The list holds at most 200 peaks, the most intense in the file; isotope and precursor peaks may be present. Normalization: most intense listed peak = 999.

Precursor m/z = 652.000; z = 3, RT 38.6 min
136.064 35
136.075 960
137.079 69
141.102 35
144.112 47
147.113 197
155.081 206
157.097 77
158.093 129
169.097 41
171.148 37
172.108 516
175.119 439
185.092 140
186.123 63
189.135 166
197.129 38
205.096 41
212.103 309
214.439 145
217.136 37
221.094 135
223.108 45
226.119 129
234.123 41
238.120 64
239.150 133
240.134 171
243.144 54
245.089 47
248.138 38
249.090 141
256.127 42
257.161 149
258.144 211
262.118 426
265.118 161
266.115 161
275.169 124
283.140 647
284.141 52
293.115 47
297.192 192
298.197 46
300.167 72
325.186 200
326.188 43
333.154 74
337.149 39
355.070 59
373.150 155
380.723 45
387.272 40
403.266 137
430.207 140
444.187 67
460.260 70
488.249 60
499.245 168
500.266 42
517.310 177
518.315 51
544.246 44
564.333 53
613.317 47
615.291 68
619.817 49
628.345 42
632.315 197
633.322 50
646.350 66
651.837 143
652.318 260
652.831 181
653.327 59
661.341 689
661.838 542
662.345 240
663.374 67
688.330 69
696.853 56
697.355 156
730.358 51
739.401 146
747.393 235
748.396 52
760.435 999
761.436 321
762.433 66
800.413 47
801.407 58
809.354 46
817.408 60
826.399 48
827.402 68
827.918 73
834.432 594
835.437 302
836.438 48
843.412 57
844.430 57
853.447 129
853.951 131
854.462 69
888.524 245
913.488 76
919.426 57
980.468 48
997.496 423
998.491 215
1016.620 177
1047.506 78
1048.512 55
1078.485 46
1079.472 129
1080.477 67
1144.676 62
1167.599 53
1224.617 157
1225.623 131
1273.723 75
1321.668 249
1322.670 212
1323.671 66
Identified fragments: 175.119: y1 | 387.272: y3 | 663.374: y5 | 760.435: y6 | 380.723: y6++ | 888.524: y7 | 1016.620: y8 | 1144.676: y9 | 1273.723: y10 | 739.401: y12++ | 853.447: y15++ | 249.090: b2 | 158.093: y1-NH3 | 257.161: y2-NH3 | 646.350: y5-NH3 | 564.333: y9-NH3++ | 844.430: y15-H2O++ | 185.092: b2-CH4SO | 221.094: a2 | 761.436: y6 isotope | 762.433: y6 2nd isotope | 853.951: y15++ isotope
Candidates:
#1 M(ox)TGGNGFEQKKPFEIVR 99%
PTMs: oxidation on M1 | Formula: C86H136N24O26S | Calculated monoisotopic mass: 1952.9778 Da | Bond coverage: 10 of 16 | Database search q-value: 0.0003 | Protein's organism: Dreissena polymorpha | Observed mass: 1952.978 Da | Order taken from the database: M1-T2, G3-N5, G6-F7, F13-E14, I15-V16

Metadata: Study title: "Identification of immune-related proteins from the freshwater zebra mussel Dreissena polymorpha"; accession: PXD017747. The sample material stems from Dreissena polymorpha. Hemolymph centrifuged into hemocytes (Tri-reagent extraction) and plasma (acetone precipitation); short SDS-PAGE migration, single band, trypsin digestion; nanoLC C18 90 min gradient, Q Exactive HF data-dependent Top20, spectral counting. Proteins were subjected to digestion with trypsin. Spectra from Q Exactive HF.